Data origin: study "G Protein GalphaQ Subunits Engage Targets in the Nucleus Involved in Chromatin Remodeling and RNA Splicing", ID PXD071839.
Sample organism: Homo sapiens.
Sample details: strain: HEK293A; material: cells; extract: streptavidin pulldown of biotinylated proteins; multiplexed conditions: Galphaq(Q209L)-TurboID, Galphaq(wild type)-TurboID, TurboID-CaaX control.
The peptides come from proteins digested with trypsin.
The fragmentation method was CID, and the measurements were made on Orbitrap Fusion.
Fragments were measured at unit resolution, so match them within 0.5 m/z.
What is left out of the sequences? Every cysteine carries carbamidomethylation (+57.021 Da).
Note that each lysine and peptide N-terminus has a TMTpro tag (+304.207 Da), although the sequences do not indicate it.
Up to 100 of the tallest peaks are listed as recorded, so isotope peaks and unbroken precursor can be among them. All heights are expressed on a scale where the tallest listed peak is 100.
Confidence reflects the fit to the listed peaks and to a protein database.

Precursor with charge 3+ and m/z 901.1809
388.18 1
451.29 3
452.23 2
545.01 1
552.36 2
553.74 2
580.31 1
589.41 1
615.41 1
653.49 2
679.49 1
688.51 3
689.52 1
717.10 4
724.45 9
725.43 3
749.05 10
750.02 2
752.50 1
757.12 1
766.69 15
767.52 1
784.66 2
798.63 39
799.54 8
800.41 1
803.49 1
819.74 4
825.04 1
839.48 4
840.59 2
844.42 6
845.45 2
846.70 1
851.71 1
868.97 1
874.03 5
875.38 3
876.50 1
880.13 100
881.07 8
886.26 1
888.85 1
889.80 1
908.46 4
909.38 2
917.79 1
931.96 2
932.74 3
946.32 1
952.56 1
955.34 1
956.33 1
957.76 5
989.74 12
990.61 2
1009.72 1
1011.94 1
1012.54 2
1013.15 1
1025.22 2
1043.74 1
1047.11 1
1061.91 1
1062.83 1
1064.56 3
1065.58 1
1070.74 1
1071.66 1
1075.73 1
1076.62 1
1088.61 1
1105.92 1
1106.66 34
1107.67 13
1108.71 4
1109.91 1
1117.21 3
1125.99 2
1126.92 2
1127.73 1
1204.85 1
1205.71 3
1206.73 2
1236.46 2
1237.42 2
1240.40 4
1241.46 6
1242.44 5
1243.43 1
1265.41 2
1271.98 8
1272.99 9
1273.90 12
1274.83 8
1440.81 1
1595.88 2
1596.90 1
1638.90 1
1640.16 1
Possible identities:
1. M[Oxidation]QVGGDGVKVPGIDATTK | very high, 99%
PTMs: oxidation on M1 | Formula: C99[13C]21H204N24[15N]6O36S | Calculated monoisotopic mass: 2700.5302 Da | Precursor mass error: -3.4 ppm | Bonds covered: 9 of 17 | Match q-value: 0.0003 | Source protein: Neuroblast differentiation-associated protein AHNAK (AHNAK, Q09666) | Location: 5338-5355 | Residues whose order the peaks leave open: M1-D6, G7-V8, P11-G12
Annotation:
451.29 → y1
724.45 → y4
839.48 → y5
1106.66 → y8
1205.71 → y9
819.74 → y10^2+
908.46 → b6
1064.56 → b8
749.05 → b9^2+
798.63 → b10^2+
875.38 → b12^2+
931.96 → b13^2+
989.74 → b14^2+
1025.22 → b15^2+
725.43 → y4 isotope
840.59 → y5 isotope
909.38 → b6 isotope
1065.58 → b8 isotope
1107.67 → y8 isotope
1206.73 → y9 isotope